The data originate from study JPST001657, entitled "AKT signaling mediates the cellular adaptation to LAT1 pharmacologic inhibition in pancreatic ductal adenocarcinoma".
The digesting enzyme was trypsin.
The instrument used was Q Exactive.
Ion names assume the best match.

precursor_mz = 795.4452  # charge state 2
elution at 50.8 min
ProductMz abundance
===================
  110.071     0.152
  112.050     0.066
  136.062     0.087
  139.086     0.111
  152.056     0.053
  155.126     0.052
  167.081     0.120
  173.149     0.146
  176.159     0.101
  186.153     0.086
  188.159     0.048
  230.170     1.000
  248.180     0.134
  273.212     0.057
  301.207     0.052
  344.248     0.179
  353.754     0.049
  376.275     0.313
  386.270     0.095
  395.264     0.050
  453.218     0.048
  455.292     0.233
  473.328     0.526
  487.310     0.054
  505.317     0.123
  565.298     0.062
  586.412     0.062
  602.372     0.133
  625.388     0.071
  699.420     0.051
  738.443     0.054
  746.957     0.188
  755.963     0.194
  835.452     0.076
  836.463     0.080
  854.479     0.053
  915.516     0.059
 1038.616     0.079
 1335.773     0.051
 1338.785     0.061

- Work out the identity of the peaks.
  y1 +K(tmt) 376.275, y2 +P 473.328, y3 +I 586.412, b1 +(tmt)-R 386.270, b2-98 455.292, b6-98 835.452, PPADAI internal 565.298, intact tag 230.170, b6-98 13C 836.463

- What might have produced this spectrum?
  (tmt)-RS(ph)PPADAIPK(tmt) - near certain

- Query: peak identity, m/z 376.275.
  The signal at m/z 376.275 corresponds to y1, namely the last residue (K), charge 1+.

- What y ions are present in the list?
  y1, y2 and y3.

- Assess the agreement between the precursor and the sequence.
  Error +0.9 ppm vs. calculated m/z 795.4445.